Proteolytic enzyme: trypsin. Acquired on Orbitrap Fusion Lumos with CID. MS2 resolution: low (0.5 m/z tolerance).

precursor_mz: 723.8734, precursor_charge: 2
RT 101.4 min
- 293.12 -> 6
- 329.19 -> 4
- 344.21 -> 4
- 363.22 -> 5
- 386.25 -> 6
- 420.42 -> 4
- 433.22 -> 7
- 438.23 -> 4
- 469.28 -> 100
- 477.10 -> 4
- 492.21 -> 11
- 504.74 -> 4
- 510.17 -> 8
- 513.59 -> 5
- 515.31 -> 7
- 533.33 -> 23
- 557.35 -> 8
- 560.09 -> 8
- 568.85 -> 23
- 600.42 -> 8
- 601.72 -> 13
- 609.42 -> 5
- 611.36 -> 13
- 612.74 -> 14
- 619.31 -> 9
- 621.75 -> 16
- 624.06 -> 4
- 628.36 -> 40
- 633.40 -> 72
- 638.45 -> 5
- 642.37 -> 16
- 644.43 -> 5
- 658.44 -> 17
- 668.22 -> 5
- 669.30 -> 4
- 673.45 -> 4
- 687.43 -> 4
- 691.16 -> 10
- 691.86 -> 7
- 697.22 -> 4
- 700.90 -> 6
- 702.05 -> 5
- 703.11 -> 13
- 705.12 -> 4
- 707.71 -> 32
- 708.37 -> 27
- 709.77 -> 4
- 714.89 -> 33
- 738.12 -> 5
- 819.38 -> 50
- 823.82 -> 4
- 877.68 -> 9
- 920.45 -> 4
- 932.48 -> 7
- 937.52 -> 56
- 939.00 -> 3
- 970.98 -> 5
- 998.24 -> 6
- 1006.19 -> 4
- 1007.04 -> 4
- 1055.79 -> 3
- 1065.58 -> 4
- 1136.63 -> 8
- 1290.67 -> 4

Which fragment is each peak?
y4 (510.17); y7 (819.38); y8 (932.48); b1 (386.25); b2 (515.31); b3 (628.36); b6 (937.52); b6++ (469.28); b7 (1065.58); b7++ (533.33); b8 (1136.63); b8++ (568.85); b9++ (633.40); y2-H2O (293.12); y4-H2O (492.21); b3-NH3 (611.36); b4-NH3 (708.37); b6-NH3 (920.45); a3 (600.42); parent-H2O++ (714.89)

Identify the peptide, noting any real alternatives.
  [TMT6plex]-RELPPDQAEY - 99%

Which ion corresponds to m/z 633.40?
That peak, m/z 633.40, is b9++: the first 9 residues (RELPPDQAE), charge 2+.

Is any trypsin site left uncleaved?
1, located after R1.